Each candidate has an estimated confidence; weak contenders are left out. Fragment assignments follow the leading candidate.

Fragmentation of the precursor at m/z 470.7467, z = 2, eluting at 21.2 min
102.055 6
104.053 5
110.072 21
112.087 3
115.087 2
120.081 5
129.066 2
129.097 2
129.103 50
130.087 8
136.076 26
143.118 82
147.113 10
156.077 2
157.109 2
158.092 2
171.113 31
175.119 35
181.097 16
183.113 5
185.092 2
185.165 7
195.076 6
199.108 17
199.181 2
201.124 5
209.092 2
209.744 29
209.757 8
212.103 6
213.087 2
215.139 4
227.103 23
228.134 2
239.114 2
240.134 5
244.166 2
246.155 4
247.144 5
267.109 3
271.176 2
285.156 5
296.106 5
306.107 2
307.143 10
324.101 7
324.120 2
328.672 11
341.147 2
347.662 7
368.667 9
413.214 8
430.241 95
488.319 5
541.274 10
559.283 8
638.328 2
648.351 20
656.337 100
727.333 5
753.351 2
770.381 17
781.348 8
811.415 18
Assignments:
- 175.119: y1 +R
- 246.155: y2 +A
- 430.241: y4 +PS
- 559.283: y5 +E
- 656.337: y6 +P
- 328.672: y6 2+
- 770.381: y7 +N
- 171.113: b2 +GL
- 285.156: b3 +N
- 157.109: y1-H2O
- 158.092: y1-NH3
- 413.214: y4-NH3
- 541.274: y5-H2O
- 638.328: y6-H2O
- 753.351: y7-NH3
- 143.118: a2
- 185.092: int PS
- 199.108: int PE-CO
- 209.092: int PE-H2O
- 212.103: int NP
- 227.103: int PE
- 228.134: int LN
- 341.147: int NPE
- 102.055: immonium E
- 112.087: immonium R-NH3
Best candidate: GLNPEPSAR [firm]
PTMs: none
Molecular formula: C39H65N13O14
Theoretical neutral mass: 939.4774 Da
Error: +1.5 ppm
Matched intensity: 59%
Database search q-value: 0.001
Observed mass: 939.479 Da
Order not shown by the fragments: G1-L2, P6-S7

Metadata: The sample was sourced from Macrostomum lignano. Experimental condition: strain: DV1; material: tail tissue; extract: deglycosylated. The protein sample was treated with trypsin for digestion. Tandem mass spectra were obtained on Q Exactive by means of HCD fragmentation.